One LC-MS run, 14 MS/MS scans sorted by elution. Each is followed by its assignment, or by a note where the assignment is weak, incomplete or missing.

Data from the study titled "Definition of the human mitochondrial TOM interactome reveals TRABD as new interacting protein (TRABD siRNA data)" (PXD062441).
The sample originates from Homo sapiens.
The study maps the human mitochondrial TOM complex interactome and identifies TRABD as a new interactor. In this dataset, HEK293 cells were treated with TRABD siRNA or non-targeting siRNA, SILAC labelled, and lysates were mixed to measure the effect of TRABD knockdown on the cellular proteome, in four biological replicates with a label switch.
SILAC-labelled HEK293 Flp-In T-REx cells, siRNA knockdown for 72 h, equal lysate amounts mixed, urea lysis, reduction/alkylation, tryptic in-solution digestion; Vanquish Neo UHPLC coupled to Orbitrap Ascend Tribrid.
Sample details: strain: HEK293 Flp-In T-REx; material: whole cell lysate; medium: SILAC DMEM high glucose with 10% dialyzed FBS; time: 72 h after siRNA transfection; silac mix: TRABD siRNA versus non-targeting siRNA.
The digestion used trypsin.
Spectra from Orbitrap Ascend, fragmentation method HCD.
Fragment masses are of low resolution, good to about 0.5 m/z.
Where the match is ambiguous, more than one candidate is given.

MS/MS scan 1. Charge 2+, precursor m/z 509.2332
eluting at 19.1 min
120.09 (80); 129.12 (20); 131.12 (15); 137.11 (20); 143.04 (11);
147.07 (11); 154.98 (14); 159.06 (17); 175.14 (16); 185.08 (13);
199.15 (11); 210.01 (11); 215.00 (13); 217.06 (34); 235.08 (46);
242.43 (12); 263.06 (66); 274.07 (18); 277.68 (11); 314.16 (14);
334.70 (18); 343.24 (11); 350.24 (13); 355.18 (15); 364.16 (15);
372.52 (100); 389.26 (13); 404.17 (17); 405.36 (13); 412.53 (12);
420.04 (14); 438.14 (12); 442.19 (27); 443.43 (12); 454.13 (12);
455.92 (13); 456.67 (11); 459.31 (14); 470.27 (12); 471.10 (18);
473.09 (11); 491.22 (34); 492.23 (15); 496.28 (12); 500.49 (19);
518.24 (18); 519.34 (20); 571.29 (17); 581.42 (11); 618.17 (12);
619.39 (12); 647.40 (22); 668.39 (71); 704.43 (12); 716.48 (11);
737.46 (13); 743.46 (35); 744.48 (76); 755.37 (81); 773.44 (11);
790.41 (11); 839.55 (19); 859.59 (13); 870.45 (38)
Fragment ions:
355.18	y3
442.19	y4
571.29	y5
668.39	y6
334.70	y6^2
755.37	y7
870.45	y8
263.06	b2
350.24	b3
137.11	y1-H2O
235.08	a2
500.49	parent-H2O^2
Peptide call: FDSPESAEK[Label:13C(6)15N(2)]
Estimated confidence: firm, 99%
Mods: a heavy SILAC label on K9
Backbone bonds with an ion: 6 of 8

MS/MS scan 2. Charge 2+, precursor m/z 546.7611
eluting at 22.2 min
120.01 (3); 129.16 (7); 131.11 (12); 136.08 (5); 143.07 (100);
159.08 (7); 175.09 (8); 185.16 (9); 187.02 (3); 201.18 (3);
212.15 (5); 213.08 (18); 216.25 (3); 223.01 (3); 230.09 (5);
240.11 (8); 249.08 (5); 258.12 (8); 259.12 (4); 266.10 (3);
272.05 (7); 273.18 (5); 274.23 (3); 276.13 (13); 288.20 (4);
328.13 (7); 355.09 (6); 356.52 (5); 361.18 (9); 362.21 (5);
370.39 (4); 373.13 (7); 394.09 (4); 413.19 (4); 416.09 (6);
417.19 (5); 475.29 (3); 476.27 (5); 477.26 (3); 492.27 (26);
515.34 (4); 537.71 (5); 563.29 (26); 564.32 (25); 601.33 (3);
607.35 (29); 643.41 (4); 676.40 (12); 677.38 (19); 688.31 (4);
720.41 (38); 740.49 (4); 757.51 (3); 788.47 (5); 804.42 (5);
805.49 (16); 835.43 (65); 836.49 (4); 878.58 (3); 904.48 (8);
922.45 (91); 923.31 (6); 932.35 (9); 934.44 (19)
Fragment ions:
175.09	y1
276.13	y2
492.27	y4
607.35	y5
720.41	y6
361.18	y6^2
835.43	y7
922.45	y8
258.12	b2
373.13	b3
601.33	b5
688.31	b6
475.29	y4-NH3
904.48	y8-H2O
240.11	b2-H2O
355.09	b3-H2O
143.07	a1
230.09	a2
836.49	y7 13C
923.31	y8 13C
Peptide call: [Carbamidomethyl]-LSDLDSETR
Estimated confidence: good, 85%
Mods: carbamidomethylation on the N-terminus
Backbone bonds with an ion: 8 of 8

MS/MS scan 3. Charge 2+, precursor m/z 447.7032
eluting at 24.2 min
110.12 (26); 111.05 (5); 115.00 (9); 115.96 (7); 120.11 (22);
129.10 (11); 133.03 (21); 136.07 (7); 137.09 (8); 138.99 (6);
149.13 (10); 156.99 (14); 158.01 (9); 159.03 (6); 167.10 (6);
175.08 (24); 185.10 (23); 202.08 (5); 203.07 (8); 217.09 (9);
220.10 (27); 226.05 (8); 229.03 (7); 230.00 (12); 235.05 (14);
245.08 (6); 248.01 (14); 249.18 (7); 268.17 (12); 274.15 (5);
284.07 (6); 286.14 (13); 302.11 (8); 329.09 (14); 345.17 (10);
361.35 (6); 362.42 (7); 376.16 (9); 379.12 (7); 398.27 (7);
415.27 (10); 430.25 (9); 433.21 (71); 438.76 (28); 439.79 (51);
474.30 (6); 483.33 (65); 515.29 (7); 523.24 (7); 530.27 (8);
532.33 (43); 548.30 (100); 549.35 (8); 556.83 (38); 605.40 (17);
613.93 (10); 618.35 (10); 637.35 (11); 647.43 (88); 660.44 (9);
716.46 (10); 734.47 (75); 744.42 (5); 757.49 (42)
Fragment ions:
185.10	y1
286.14	y2
433.21	y3
548.30	y4
647.43	y5
734.47	y6
248.01	b2
167.10	y1-H2O
268.17	y2-H2O
530.27	y4-H2O
230.00	b2-H2O
329.09	b3-H2O
133.03	a1
220.10	a2
438.76	parent-H2O^2
120.11	imm F
549.35	y4 13C
Peptide call: C[Carbamidomethyl]SVDFTR[Label:13C(6)15N(4)]
Estimated confidence: firm, 99%
Mods: carbamidomethylation on C1 and a heavy SILAC label on R7
Backbone bonds with an ion: 6 of 6

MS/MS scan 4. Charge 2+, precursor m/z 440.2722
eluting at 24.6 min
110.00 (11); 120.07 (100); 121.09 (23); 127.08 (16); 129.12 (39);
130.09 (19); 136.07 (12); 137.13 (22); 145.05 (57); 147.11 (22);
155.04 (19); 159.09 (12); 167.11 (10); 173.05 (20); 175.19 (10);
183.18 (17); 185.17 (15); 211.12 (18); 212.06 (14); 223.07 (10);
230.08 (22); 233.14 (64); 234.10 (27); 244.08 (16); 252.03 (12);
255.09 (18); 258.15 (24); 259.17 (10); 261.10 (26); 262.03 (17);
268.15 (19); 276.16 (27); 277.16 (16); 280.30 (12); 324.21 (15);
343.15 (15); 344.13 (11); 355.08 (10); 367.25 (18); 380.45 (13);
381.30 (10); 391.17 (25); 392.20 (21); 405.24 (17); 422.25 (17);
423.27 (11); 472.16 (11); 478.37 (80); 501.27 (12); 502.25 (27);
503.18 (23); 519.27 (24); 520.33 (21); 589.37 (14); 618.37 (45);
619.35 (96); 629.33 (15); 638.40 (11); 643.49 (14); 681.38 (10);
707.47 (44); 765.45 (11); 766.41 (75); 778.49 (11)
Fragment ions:
268.15	y2
478.37	y4
707.47	y6
778.49	y7
173.05	b2
137.13	y1-H2O
145.05	a2
155.04	y1 or b2-H2O
Peptide call: TATQPLLK[Label:13C(6)15N(2)]
Estimated confidence: good, 85%
Mods: a heavy SILAC label on K8
Backbone bonds with an ion: 4 of 7

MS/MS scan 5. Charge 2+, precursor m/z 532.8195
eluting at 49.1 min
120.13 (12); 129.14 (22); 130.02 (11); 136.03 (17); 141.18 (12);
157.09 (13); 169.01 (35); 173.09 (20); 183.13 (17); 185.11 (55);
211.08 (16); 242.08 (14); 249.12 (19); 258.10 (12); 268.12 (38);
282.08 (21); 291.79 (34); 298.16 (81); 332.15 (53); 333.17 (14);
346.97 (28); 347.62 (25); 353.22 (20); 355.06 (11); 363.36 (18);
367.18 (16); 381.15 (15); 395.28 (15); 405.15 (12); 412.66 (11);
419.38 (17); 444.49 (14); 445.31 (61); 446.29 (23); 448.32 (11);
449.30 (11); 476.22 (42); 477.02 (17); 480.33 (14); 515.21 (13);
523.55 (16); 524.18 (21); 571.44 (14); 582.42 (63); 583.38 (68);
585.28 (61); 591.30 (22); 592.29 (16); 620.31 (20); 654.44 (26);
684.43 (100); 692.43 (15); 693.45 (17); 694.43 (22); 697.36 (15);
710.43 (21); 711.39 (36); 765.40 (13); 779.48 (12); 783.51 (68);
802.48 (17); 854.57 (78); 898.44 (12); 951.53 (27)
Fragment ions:
185.11	y1
298.16	y2
585.28	y5
684.43	y6
783.51	y7
854.57	y8
951.53	y9
476.22	y9^2
211.08	b2
282.08	b3
381.15	b4
480.33	b5
765.40	y7-H2O
183.13	a2
353.22	a4
Peptide call: LPAVVTADLR[Label:13C(6)15N(4)]
Estimated confidence: firm, 99%
Mods: a heavy SILAC label on R10
Backbone bonds with an ion: 7 of 9

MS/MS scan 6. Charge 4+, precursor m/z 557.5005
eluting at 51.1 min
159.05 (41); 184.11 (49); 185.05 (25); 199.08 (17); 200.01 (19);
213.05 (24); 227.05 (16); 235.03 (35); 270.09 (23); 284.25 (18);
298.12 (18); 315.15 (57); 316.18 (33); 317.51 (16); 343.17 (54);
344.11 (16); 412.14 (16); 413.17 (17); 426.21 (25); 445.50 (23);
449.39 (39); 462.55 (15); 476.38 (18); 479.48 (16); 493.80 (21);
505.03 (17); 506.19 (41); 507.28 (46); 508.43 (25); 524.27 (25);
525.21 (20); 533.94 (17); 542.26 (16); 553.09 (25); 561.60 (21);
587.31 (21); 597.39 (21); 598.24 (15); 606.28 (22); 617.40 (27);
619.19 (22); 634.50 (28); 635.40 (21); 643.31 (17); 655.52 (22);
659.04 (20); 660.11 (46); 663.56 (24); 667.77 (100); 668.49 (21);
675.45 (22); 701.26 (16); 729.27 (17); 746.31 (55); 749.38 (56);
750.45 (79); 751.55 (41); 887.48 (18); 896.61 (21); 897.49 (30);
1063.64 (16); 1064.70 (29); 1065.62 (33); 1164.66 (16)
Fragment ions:
426.21	y7^2
667.77	y12^2
617.40	b5
746.31	b6
619.19	y11^2 or y16^3
Peptide call: [Carbamidomethyl]-FPAEDEFPDLSAHNNHMAK
Estimated confidence: speculative, 10%
Alternatives: FPAED[Carbamidomethyl]EFPDLSAHNNHMAK, speculative, 10%; FPAEDE[Carbamidomethyl]FPDLSAHNNHMAK, speculative, 10%; FPAE[Carbamidomethyl]DEFPDLSAHNNHMAK, speculative, 5%

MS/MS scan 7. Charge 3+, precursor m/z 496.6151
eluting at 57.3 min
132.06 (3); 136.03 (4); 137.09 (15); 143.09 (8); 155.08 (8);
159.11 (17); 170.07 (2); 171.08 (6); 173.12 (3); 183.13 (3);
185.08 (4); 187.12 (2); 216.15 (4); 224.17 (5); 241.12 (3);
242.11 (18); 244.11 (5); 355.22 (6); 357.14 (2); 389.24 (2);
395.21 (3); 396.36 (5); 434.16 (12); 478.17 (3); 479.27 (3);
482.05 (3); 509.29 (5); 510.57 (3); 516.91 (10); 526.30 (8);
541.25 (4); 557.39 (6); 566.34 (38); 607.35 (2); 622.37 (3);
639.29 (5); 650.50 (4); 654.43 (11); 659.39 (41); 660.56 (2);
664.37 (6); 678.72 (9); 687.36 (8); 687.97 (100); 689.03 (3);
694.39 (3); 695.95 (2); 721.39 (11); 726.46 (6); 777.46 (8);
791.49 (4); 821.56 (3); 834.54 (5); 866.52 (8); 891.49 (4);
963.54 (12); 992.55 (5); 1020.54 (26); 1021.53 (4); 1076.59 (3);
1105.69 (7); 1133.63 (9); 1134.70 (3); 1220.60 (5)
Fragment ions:
155.08	y1
242.11	y2
355.22	y3
541.25	y5
654.43	y6
866.52	y8
516.91	y9^2
566.34	y10^2
659.39	y11^2
687.97	y12^2
171.08	b2
357.14	b3
622.37	b5
834.54	b7
1133.63	b10
137.09	y1-H2O
224.17	y2-H2O
143.09	a2
434.16	y8^2 or y11-H2O^3
159.11	imm W
1134.70	b10 13C
Peptide call: LGWVR[Label:13C(6)15N(4)]PDLGELSK[Label:13C(6)15N(2)]
Estimated confidence: firm, 99%
Mods: a heavy SILAC label on R5 and a heavy SILAC label on K13
Backbone bonds with an ion: 10 of 12

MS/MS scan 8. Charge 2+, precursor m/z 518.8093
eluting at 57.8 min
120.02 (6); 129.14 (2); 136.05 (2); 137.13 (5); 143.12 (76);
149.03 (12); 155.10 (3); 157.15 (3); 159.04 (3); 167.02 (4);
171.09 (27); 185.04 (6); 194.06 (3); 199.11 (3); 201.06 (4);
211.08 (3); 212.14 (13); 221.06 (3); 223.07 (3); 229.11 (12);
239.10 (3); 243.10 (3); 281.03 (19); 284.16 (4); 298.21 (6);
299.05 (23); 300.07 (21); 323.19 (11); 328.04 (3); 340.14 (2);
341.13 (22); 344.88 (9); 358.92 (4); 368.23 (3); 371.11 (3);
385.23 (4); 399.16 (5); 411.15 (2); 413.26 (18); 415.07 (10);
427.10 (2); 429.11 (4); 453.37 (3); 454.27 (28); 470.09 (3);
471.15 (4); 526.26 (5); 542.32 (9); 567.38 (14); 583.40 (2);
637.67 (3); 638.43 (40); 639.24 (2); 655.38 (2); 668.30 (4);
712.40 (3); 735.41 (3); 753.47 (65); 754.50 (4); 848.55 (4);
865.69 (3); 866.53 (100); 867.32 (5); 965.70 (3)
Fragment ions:
155.10	y1
212.14	y2
341.13	y3
454.27	y4
567.38	y5
638.43	y6
753.47	y7
866.53	y8
965.70	y9
171.09	b2
284.16	b3
399.16	b4
583.40	b6
137.13	y1-H2O
194.06	y2-H2O
323.19	y3-H2O
735.41	y7-H2O
848.55	y8-H2O
143.12	a2
639.24	y6 13C
754.50	y7 13C
Peptide call: AVLDALLEGK[Label:13C(6)15N(2)]
Estimated confidence: firm, 99%
Mods: a heavy SILAC label on K10
Backbone bonds with an ion: 9 of 9

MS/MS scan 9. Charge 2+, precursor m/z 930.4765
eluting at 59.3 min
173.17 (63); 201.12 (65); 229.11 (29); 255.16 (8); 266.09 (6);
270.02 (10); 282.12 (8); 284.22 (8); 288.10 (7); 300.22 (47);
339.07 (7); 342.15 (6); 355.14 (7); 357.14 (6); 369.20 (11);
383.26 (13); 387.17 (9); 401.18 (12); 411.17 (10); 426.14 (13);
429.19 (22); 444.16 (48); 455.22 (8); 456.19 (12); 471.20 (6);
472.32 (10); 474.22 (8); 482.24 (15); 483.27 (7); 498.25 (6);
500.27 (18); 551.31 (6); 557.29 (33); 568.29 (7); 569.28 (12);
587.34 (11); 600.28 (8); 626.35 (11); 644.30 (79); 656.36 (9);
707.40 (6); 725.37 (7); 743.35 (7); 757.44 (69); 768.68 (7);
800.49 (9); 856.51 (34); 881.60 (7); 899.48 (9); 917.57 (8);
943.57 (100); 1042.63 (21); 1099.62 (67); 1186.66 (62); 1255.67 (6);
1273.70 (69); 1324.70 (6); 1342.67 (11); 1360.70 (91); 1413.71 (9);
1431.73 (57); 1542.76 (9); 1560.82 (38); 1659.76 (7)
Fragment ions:
284.22	y2
444.16	y3
557.29	y4
644.30	y5
757.44	y6
856.51	y7
943.57	y8
1042.63	y9
1099.62	y10
1186.66	y11
1273.70	y12
1360.70	y13
1431.73	y14
1560.82	y15
1659.76	y16
201.12	b2
300.22	b3
429.19	b4
500.27	b5
587.34	b6
917.57	b10
266.09	y2-H2O
426.14	y3-H2O
626.35	y5-H2O
1255.67	y12-H2O
1342.67	y13-H2O
1413.71	y14-H2O
707.40	y14-H2O^2
1542.76	y15-H2O
282.12	b3-H2O
411.17	b4-H2O
482.24	b5-H2O
569.28	b6-H2O
656.36	b7-H2O
743.35	b8-H2O
800.49	b9-H2O
899.48	b10-H2O
173.17	a2
401.18	a4
472.32	a5
Peptide call: SLVEASSSGVSVLSLC[Carbamidomethyl]EK[Label:13C(6)15N(2)]
Estimated confidence: firm, 99%
Mods: carbamidomethylation on C16 and a heavy SILAC label on K18
Backbone bonds with an ion: 15 of 17

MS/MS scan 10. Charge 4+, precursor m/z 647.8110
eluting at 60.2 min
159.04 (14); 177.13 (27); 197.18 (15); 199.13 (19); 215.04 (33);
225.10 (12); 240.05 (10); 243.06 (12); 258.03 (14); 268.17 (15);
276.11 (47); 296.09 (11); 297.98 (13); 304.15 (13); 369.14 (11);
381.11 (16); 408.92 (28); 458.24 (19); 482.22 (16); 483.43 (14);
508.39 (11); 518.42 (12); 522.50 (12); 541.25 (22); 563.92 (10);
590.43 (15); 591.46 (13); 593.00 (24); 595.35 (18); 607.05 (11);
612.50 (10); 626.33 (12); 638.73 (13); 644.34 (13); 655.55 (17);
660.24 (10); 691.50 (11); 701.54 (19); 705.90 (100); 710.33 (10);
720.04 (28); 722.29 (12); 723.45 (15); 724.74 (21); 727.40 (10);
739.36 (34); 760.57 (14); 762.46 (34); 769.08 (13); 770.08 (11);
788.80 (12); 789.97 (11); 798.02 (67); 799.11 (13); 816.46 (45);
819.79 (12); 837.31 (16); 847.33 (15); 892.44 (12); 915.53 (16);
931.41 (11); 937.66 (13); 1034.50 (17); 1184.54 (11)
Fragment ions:
276.11	y2
760.57	y6
739.36	y12^2
788.80	y13^2
837.31	y14^2
304.15	b2
458.24	b7^2
177.13	a1
159.04	imm W
Peptide call: [Carbamidomethyl]-FVIHC[Carbamidomethyl]NSPVWGADKC[Carbamidomethyl]EELLEK
Estimated confidence: speculative, 35%

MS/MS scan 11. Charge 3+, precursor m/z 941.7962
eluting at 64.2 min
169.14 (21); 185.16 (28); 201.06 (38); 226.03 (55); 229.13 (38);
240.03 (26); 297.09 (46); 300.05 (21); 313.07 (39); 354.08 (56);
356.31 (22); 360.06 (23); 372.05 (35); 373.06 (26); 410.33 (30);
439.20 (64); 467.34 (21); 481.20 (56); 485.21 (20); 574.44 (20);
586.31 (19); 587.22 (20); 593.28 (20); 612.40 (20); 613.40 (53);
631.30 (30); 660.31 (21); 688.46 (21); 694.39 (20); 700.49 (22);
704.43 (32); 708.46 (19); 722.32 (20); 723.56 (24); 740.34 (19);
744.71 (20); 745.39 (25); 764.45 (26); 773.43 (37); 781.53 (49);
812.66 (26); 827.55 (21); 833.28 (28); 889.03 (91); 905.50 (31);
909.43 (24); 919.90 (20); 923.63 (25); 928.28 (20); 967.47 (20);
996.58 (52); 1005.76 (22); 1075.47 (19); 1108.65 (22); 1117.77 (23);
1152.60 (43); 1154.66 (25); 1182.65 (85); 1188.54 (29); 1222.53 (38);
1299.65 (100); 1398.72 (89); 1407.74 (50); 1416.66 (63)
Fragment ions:
226.03	y2
297.09	y3
410.33	y4
909.43	y8
996.58	y9
1182.65	y10
1407.74	y12
704.43	y12^2
229.13	b2
1416.66	b12
1299.65	b22^2
905.50	b15-H2O^2
201.06	a2
Peptide call: VELFFK[Label:13C(6)15N(2)]DDANNDPQWSEEQLIAAK[Label:13C(6)15N(2)]
Estimated confidence: good, 90%
Mods: a heavy SILAC label on K6 and a heavy SILAC label on K24
Backbone bonds with an ion: 8 of 23

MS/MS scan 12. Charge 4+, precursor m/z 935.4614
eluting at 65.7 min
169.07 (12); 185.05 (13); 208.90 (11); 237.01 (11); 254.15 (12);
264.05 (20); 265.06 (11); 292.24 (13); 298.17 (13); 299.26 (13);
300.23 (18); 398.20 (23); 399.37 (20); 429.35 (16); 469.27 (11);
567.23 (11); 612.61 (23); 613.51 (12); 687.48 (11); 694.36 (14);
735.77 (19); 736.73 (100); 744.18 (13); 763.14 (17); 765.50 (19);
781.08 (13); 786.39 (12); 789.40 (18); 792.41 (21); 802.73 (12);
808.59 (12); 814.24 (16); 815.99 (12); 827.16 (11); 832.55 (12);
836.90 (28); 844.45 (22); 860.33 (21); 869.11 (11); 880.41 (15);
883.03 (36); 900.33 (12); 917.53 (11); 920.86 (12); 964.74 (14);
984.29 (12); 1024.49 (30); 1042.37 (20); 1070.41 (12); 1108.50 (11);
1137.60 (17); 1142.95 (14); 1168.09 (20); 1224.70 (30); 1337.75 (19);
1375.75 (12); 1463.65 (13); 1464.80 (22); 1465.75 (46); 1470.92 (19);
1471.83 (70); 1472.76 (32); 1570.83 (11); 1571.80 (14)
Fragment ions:
185.05	y1
765.50	y6
880.41	y7
469.27	y8^2
1024.49	y9
1137.60	y10
1224.70	y11
1337.75	y12
792.41	b8
694.36	b14^2
744.18	b15^2
836.90	b17^2
1108.50	b22^2
1571.80	y30-H2O^2
Peptide call: HVGDLGNVTADK[Label:13C(6)15N(2)]DGVADVSIEDSVISLSGDHC[Carbamidomethyl]IIGR[Label:13C(6)15N(4)]
Estimated confidence: good, 90%
Mods: a heavy SILAC label on K12, carbamidomethylation on C32 and a heavy SILAC label on R36
Backbone bonds with an ion: 13 of 35

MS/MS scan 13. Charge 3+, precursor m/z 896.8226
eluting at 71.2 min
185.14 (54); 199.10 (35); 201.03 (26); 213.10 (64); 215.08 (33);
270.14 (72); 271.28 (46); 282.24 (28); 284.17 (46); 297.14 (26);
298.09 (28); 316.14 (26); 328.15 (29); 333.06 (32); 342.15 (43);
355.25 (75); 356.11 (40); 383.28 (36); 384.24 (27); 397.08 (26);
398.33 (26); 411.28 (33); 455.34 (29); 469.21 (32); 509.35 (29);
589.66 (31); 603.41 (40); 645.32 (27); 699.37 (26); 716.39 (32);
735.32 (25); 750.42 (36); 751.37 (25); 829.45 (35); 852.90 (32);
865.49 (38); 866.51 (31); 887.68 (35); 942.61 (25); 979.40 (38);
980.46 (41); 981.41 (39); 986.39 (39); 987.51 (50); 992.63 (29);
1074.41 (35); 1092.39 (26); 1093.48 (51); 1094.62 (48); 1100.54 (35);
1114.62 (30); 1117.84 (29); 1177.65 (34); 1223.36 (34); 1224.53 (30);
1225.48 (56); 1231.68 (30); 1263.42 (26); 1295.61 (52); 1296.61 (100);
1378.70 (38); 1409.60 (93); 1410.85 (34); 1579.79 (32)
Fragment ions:
185.14	y1
282.24	y2
603.41	y5
716.39	y6
829.45	y7
992.63	y8
852.90	y14^2
1074.41	y18^2
1117.84	y19^2
1231.68	y21^2
342.15	b3
455.34	b4
987.51	b17^2
699.37	y6-NH3
199.10	a2
Peptide call: LLDLSSNQLIDENQLYLIAHLPR[Label:13C(6)15N(4)]
Estimated confidence: firm, 99%
Mods: a heavy SILAC label on R23
Backbone bonds with an ion: 11 of 22

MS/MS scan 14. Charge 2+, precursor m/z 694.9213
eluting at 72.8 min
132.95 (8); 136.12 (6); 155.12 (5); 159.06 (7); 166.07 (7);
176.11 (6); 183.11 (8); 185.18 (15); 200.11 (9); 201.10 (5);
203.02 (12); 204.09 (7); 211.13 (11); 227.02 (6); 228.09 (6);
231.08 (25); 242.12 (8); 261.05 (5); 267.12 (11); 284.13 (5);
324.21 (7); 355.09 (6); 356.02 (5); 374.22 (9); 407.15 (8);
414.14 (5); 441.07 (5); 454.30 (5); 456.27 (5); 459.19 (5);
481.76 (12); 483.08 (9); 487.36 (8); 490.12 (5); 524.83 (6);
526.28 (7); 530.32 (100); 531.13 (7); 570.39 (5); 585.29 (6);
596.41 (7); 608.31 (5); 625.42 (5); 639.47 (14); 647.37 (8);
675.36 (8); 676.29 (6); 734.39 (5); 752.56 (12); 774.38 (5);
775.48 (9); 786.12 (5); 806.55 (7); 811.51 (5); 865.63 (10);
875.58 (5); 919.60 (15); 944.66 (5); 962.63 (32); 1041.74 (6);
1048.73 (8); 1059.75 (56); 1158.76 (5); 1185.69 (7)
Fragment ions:
185.18	y1
526.28	y4
639.47	y5
752.56	y6
865.63	y7
962.63	y8
481.76	y8^2
1059.75	y9
530.32	y9^2
1158.76	y10
231.08	b2
944.66	y8-H2O
1041.74	y9-H2O
203.02	a2
Peptide call: TEVPPLLLILDR[Label:13C(6)15N(4)]
Estimated confidence: firm, 99%
Mods: a heavy SILAC label on R12
Backbone bonds with an ion: 8 of 11